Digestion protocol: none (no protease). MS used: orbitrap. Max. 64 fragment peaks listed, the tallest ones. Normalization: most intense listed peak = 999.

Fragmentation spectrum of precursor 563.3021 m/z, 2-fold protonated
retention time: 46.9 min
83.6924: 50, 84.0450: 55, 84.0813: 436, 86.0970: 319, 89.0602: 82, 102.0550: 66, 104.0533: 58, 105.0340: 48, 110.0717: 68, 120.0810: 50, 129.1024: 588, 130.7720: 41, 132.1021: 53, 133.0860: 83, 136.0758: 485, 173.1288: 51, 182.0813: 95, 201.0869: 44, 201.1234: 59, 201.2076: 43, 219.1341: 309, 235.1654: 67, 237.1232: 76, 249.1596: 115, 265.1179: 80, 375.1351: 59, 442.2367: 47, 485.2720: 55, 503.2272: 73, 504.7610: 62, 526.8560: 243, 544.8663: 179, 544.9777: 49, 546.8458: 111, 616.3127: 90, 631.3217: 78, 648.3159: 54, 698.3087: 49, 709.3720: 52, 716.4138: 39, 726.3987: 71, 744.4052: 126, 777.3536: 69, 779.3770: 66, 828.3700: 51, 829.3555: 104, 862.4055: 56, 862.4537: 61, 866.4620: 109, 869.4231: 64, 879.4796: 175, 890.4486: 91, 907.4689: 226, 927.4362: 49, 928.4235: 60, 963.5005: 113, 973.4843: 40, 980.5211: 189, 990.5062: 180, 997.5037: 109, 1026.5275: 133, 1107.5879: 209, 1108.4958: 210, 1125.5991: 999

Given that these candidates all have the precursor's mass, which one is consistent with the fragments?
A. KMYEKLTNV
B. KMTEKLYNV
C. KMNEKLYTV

C fits best. Matched b and y ions by option: 3 for A, 3 for B and 8 for C.

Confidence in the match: near certain, 99%
Assignments:
- 219.1341: y(2)
- 866.4620: y(7)
- 997.5037: y(8)
- 503.2272: b(4)
- 631.3217: b(5)
- 744.4052: b(6)
- 907.4689: b(7)
- 504.7610: b(8)^2
- 201.1234: y(2)-H2O
- 726.3987: b(6)-H2O
- 890.4486: b(7)-NH3
- 990.5062: b(8)-H2O
- 716.4138: a(6)
- 879.4796: a(7)
- 1125.5991: parent
- 375.1351: int MNE
- 485.2720: int NEKL
- 84.0450: immonium E-H2O
- 84.0813: immonium K-NH3
- 86.0970: immonium L/I
- 102.0550: immonium E
- 104.0533: immonium M
- 136.0758: immonium Y